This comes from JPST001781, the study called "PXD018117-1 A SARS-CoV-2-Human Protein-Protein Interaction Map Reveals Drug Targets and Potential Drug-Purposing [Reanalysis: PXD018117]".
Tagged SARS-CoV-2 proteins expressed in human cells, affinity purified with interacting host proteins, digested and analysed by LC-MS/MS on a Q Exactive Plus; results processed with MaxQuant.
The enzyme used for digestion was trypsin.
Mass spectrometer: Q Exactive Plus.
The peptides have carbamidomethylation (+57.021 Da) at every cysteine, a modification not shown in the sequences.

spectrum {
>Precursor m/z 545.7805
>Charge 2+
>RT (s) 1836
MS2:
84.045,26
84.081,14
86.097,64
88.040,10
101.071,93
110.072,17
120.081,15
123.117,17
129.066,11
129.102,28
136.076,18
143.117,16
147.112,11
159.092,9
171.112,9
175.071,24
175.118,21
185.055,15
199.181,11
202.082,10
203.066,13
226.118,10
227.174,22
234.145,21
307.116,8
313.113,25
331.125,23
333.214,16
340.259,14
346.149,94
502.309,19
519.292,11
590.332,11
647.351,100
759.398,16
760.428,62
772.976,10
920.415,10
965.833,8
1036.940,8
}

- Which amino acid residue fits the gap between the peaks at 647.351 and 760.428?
  Delta = 113.077; match: leucine or isoleucine (L/I) (residue mass 113.084).

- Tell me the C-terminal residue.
  Lysine, K.

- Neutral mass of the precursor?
  Take the m/z, subtract 1.00728, multiply what remains by 2, and you get 1089.546 Da.

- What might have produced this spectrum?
  DSQIGAWVSK
Confidence: very high, 99%

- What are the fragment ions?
  84.045 is Imm-Q-NH3, 84.081 is Imm-K-NH3, 86.097 is Imm-L/I, 88.040 is a1, 101.071 is Imm-Q, 129.066 is int GA, 129.102 is y1-H2O, 143.117 is int IG-CO, 147.112 is y1, 159.092 is Imm-W, 171.112 is int IG, 175.071 is a2, 185.055 is b2-H2O, 203.066 is b2, 234.145 is y2, 313.113 is b3-H2O, 331.125 is b3, 333.214 is y3, 519.292 is y4, 590.332 is y5, 647.351 is y6, 760.428 is y7

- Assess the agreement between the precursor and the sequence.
  The calculated value is m/z 545.7800, and the resulting error is +0.9 ppm.